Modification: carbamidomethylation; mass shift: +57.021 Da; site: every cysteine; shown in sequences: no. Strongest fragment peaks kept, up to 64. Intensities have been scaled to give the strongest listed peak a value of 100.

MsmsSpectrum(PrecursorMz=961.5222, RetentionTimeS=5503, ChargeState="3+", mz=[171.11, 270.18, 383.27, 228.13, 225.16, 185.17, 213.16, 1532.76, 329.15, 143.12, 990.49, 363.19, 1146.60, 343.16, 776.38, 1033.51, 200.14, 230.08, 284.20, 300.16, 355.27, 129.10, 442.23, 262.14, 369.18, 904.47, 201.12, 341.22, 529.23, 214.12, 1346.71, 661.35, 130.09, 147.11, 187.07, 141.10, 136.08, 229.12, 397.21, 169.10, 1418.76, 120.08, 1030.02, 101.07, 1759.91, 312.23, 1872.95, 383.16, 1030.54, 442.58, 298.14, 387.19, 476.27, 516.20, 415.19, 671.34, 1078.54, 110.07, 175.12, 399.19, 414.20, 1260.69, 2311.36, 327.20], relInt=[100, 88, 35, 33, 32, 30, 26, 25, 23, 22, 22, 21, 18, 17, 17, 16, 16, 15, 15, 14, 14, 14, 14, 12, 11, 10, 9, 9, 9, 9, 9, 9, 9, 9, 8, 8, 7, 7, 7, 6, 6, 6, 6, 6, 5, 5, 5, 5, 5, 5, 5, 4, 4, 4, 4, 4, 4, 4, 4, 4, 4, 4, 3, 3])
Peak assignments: {"y_1": 147.11, "y_2": 262.14, "y_3": 363.19, "y_4": 476.27, "y_6": 661.35, "y_7": 776.38, "y_8": 904.47, "y_9": 1033.51, "y_10": 1146.60, "y_12": 1346.71, "y_14": 1532.76, "y_16": 1759.91, "y_19(2+)": 1030.02, "b_2": 171.11, "b_3": 270.18, "b_4": 383.27, "b_24(2+)": 1260.69, "y_1-H2O": 129.10, "y_1-NH3": 130.09, "a_2": 143.12, "a_4": 355.27, "VI-CO internal": 185.17, "GE internal": 187.07, "IN-CO internal": 200.14, "SL internal": 201.12, "VI internal": 213.16, "VN internal": 214.12, "IN internal": 228.13, "DI internal": 229.12, "ND internal": 230.08, "AVI internal": 284.20, "IGE internal": 300.16, "VIV internal": 312.23, "IVN internal": 327.20, "VND internal": 329.15, "INI internal": 341.22, "NDI internal": 343.16, "IDAS internal": 387.19, "GEIN internal": 414.20, "IVND internal": 442.23}
Top hit: VAVIVNDIGEINIDASLIEKDANITDK
How sure: 99%
Mods: none
Chemical formula: C125H212N32O45
Precursor error: +5.7 ppm
Explained intensity: 80%
Backbone bonds with an ion: 16 of 26
Source protein: CobW C-terminal domain-containing protein (HMPREF9195_02029, A0AA87TE72)
Measured neutral mass: 2881.545 Da

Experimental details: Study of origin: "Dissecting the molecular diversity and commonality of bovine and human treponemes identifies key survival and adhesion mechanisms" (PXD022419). The sample: organism: Treponema sp. T19; material: cell pellet. Protease used: trypsin. The mass spectrometer was Q Exactive.